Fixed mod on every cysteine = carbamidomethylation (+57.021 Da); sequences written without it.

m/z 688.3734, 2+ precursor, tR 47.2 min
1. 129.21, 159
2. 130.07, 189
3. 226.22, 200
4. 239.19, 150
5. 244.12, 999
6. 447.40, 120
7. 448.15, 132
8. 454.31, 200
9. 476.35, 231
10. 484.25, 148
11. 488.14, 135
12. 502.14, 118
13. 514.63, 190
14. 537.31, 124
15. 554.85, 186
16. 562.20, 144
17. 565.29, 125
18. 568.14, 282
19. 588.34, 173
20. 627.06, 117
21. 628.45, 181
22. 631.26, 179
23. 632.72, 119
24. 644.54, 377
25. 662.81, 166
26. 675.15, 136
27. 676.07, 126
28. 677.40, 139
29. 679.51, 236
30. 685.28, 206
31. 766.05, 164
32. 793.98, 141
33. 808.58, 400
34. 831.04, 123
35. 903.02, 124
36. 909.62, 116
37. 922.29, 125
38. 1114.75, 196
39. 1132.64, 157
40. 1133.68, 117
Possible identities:
#1 LESHTPAWPIPK	0.90
Mods: none; Molecular formula: C65H98N16O17; Monoisotopic mass: 1374.7296 Da; Precursor mass error: +1.9 ppm; Intensity explained: 40%; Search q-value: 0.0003; Measured neutral mass: 1374.732 Da; Order not shown by the fragments: L1-H4, P6-W8, P9-I10, P11-K12
Matched peaks: 129.21: y1-H2O, 130.07: y1-NH3, 226.22: y2-H2O, 244.12: y2, 454.31: y4, 568.14: b5, 679.51: p-H2O++, 808.58: y7, 909.62: y8, 922.29: b8, 1132.64: b10

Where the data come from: Sample: Methylorubrum extorquens PA1. Conditions of this sample: strain: PA1; material: bacterial cells. Digestion: trypsin. Spectra were recorded on Orbitrap Fusion using HCD fragmentation. Expect fragment mass errors of up to 0.5 m/z.